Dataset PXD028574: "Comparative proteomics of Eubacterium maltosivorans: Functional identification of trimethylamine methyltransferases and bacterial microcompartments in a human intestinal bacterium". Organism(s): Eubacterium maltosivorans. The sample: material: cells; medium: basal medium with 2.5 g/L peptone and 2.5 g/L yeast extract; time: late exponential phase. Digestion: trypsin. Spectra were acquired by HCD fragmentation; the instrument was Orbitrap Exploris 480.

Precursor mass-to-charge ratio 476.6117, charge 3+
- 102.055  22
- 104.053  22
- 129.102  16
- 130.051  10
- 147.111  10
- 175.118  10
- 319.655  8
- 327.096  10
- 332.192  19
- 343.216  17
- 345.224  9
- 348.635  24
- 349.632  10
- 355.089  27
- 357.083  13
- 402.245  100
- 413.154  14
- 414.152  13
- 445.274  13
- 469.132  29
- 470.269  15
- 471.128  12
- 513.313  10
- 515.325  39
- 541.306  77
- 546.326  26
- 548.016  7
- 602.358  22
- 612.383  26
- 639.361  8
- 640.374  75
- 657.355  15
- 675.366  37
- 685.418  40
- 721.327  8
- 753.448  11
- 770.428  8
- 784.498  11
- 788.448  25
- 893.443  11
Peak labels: y1 +K 147.111, y3 +GQ 332.192, y4 +I 445.274, y5 +T 546.326, y6 +E 675.366, y7 +I 788.448, b4 470.269, b5 +A 541.306, b6 +V 640.374, b7 +I 753.448, y1-H2O 129.102, y6-H2O 657.355, y7-H2O 770.428, a5 513.313, a6 612.383, imm. E 102.055
Proposed peptide: RLAEAVIETIGQK
Probability correct: 99%
Mods: none
Elemental formula: C62H110N18O20
Backbone bonds with an ion: 8 of 12
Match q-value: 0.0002
Protein: Class II aldolase/adducin family protein (CPZ25_015175, A0A4P9CCZ1)
Protein's organism: Eubacterium maltosivorans
Order not shown by the fragments: R1-E4, G11-Q12